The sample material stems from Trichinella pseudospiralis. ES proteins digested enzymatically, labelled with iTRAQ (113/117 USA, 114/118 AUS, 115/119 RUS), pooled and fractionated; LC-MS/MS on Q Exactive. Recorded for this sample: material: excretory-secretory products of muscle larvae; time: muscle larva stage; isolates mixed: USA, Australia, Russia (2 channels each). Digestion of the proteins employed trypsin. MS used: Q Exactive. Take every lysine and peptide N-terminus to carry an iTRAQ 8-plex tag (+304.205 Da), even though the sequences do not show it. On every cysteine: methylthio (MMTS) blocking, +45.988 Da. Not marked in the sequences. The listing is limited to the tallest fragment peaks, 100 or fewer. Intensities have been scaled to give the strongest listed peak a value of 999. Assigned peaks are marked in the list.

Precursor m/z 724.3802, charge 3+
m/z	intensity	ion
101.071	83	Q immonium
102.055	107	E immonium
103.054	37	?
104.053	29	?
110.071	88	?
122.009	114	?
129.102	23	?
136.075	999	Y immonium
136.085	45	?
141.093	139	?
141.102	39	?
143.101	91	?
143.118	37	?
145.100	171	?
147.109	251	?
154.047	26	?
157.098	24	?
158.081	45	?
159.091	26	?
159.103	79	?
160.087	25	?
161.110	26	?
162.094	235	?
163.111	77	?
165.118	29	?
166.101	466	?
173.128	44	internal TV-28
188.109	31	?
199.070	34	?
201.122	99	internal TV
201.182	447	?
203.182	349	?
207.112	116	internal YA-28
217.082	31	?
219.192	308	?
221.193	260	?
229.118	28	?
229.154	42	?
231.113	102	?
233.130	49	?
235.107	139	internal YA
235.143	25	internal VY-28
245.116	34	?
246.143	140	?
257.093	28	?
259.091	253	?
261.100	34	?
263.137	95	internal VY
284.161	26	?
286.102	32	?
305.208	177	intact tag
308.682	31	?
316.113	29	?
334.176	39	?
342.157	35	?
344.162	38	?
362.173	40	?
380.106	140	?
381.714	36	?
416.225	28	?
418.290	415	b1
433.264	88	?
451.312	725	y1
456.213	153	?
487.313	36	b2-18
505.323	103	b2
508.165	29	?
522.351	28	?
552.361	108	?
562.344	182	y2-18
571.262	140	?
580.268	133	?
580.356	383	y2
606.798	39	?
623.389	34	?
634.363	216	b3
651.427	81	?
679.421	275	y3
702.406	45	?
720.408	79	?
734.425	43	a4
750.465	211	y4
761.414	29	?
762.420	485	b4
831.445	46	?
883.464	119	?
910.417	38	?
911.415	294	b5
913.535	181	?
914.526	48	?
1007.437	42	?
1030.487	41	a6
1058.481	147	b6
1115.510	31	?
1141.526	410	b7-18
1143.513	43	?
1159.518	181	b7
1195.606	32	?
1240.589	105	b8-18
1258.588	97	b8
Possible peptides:
1) LSEQCFTVYAVEK [very high, 99%]
Modified residues: only the fixed ones
Molecular formula: C83[13C]14H155N21[15N]2O28S2
Calculated mass: 2170.1264 Da
Error: -3.5 ppm
Bonds covered: 12 of 12
Neutral mass: 2170.119 Da